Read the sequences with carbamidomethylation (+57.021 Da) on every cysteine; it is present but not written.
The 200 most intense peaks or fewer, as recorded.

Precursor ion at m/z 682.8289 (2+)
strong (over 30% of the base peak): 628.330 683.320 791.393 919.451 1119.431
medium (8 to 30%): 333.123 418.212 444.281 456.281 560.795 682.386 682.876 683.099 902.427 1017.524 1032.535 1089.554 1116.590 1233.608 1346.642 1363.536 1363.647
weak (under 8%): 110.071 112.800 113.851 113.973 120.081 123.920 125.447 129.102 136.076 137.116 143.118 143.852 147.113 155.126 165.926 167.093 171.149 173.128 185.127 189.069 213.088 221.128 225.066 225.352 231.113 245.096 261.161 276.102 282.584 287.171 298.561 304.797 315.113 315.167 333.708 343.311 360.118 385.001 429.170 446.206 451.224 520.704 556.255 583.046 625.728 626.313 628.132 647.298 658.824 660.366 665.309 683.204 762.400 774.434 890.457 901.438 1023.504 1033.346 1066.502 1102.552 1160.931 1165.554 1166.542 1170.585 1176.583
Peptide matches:
1. MGSGIQYGDASLR(+10) (99%)
Modified residues: a heavy SILAC label on R13 | Monoisotopic mass: 1363.6430 Da | Precursor error: +0.2 ppm | Explained intensity: 50% | Taxon: Homo sapiens | Order not fixed by the main ion series: G8-D9, A10-L12
Assignments:
imm(Y)	136.076
y1	185.127
b2	189.069
b3	276.102
b4-H2O	315.113
int(GSGI)	315.167
b4	333.123
a5	418.212
b5	446.206
y8-H2O++	451.224
y4	456.281
b6-H2O	556.255
y6	628.330
y7	791.393
y8-H2O	901.438
y8-NH3	902.427
y8	919.451
y9	1032.535
y10	1089.554
y11	1176.583
y12	1233.608

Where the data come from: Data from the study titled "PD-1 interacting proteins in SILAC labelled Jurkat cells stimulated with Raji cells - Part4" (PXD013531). Sample species: Homo sapiens. The study identifies proteins that interact with PD-1 in Jurkat T cells expressing Twin-Strep-tagged PD-1 after contact with SILAC heavy-labelled Raji B cells, expressing or lacking PD-L1, that present the superantigen SEE. Cells were analysed before stimulation and after 2 min of stimulation, in three independent replicates. Conditions of this sample: strain: Jurkat T cells with heavy-labelled Raji B cells; material: PD-1-OST affinity-purified complexes from cell lysate; extract: Strep-Tactin affinity purification. Protease used: trypsin. For these measurements the instrument was Orbitrap Fusion Lumos. The software merged each recognised isotope cluster into one peak at charge 1.